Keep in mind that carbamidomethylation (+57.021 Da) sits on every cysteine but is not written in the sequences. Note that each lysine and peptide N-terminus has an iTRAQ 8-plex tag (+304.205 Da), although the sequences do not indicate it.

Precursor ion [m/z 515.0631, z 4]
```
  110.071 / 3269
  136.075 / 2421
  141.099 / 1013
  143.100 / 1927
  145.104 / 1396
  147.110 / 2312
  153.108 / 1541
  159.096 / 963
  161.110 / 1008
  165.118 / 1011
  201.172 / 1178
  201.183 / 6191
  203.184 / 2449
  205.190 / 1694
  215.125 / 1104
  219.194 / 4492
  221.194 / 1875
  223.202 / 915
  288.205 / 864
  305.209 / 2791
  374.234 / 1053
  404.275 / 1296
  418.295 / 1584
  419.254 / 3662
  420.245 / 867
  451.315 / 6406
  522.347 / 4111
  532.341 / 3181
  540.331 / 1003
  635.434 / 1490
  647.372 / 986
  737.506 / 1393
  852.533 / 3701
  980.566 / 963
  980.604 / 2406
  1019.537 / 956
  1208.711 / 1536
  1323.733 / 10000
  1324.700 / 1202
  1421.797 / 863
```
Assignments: {"451.315": "y(1) +K", "522.347": "y(2) +A", "635.434": "y(3) +I", "737.506": "b(1) +K", "852.533": "b(2) +D", "980.604": "b(3) +Q", "540.331": "b(4)++ +V", "1208.711": "b(5) +E", "1323.733": "b(6) +D", "305.209": "whole tag"}
Leading candidate: KDQVEDVIAK (99%)
Chemical formula: C70[13C]21H157N22[15N]3O27; Calculated mass: 2056.2296 Da; Precursor mass error: -3.1 ppm; Backbone bonds with an ion: 9 of 9; Precursor neutral mass: 2056.223 Da; Order not shown by the fragments: none

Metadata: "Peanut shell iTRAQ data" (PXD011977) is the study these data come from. Sampled organism(s): Arachis hypogaea. The sample: run type: fraction series; material: shell; extract: high-pH reversed-phase peptide fraction; itraq channels: mixed treatment conditions. The enzyme used for digestion was trypsin. Instrument | TripleTOF 5600.